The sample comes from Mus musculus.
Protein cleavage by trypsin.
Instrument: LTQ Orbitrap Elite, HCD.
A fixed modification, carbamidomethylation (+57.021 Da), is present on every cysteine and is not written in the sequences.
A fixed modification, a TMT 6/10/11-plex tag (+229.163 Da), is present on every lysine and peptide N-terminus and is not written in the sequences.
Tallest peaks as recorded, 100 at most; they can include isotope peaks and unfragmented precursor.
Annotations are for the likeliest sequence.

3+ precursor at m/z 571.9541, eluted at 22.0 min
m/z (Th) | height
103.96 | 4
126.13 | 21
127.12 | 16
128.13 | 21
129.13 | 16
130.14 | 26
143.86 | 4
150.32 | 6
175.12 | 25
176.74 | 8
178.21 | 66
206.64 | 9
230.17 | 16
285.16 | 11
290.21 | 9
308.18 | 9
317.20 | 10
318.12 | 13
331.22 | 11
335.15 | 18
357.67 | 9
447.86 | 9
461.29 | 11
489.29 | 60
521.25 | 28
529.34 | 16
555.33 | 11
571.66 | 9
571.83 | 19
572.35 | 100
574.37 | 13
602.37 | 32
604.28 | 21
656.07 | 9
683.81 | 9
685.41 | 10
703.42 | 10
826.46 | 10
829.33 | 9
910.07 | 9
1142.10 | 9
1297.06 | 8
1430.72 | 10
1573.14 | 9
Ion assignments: 175.12 is y1; 335.15 is y2; 521.25 is y4; 331.22 is b1; 489.29 is b3; 602.37 is b4; 703.42 is b5; 318.12 is y2-NH3; 604.28 is y10-H2O++; 683.81 is y12-NH3++; 685.41 is b5-H2O; 461.29 is a3; 230.17 is cleaved tag; 126.13 is reporter ion; 127.12 is reporter ion; 128.13 is reporter ion; 129.13 is reporter ion; 130.14 is reporter ion
Match: TGTLTTNQM[Oxidation]SVCR
Probability: 99%
Competing matches: none in contention
Monoisotopic mass: 1712.8388 Da
Matched intensity: 48%
Backbone bonds with an ion: 7 of 12
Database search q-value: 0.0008
Neutral mass: 1712.840 Da
Residues whose order the peaks leave open: G2-T3, T6-M9, S10-V11